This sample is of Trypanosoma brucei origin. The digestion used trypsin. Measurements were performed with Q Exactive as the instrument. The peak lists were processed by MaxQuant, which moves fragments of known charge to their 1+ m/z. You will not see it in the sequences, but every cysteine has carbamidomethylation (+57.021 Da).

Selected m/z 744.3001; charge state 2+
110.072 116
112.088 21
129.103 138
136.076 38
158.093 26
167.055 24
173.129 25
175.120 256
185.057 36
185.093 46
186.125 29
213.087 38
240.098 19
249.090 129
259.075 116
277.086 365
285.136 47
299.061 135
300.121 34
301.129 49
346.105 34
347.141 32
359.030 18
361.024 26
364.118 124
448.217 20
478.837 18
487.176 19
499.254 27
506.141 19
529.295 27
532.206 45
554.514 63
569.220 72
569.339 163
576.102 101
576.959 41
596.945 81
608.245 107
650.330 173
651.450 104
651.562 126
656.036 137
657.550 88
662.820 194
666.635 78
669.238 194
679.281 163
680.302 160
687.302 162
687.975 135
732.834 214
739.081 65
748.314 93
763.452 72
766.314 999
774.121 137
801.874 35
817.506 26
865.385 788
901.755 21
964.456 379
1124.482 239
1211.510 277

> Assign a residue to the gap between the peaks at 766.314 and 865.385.
The step is 99.071; valine (V) has residue mass 99.068 and matches it.

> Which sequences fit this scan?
{"M[Oxidation]ESCVVSACSGER": "99%"}

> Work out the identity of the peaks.
y7 (766.314); y8 (865.385); y9 (964.456); b2 (277.086); y11 (1211.510); y1 (175.120); y10 (1124.482); y6 (679.281); a2 (249.090); b3 (364.118); b2-H2O (259.075); y5 (608.245); y7-H2O (748.314); b2-CH4SO (213.087); b3-H2O (346.105); b3-CH4SO (300.121); int. SCV (347.141); y1-NH3 (158.093); Imm-R-NH3 (112.088); y4 (448.217); b4-H2O (506.141)

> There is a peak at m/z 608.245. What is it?
The identity of the m/z 608.245 peak is y5: the last 5 residues (CSGER), charge 1+.